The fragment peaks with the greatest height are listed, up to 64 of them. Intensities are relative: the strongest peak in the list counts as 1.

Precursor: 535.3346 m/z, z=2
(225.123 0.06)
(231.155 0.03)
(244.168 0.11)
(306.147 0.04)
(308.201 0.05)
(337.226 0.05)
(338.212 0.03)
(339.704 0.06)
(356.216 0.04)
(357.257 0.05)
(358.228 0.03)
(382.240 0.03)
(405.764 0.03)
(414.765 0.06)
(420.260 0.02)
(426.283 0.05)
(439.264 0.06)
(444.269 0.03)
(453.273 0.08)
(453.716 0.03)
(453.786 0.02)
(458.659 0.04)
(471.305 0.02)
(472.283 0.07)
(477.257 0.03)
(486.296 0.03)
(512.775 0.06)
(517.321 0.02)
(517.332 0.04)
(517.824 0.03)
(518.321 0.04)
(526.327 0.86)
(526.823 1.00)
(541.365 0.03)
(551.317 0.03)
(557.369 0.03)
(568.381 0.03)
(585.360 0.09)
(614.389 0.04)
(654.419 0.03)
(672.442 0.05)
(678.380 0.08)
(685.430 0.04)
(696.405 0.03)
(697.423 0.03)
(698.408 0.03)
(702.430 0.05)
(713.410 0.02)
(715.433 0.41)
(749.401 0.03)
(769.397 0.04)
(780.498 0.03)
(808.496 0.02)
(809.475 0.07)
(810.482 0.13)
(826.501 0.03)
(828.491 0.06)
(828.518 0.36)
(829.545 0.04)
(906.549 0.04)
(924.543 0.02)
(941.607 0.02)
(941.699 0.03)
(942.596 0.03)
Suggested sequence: QLITKELPK
ID confidence: 99%
Modified residues: none | Calculated monoisotopic mass: 1068.6543 Da | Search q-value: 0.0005 | From protein: Protein S100-A12 (S100A12, P79105) | Protein positions: 35-43 | Taxon: Bos taurus | Neutral mass: 1068.655 Da | Order not fixed by the main ion series: P8-K9
Assigned peaks:
244.168 y2
486.296 y4
614.389 y5
715.433 y6
358.228 y6²⁺
828.518 y7
414.765 y7²⁺
941.607 y8
471.305 y8²⁺
713.410 b6
826.501 b7
697.423 y6-H2O
698.408 y6-NH3
405.764 y7-H2O²⁺
225.123 b2-NH3
337.226 b3-H2O
338.212 b3-NH3
439.264 b4-NH3
696.405 b6-NH3
808.496 b7-H2O
809.475 b7-NH3
453.273 b8-H2O²⁺
685.430 a6
526.327 prec-H2O²⁺
526.823 prec-NH3²⁺

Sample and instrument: Material from Bos taurus was analysed. Sample details: material: feces; setting: rewilded free-ranging herd, forest and coastal foraging; extract: microbial cell protein, in-gel tryptic digest. For digestion, trypsin was used. The measurements were made on timsTOF Pro.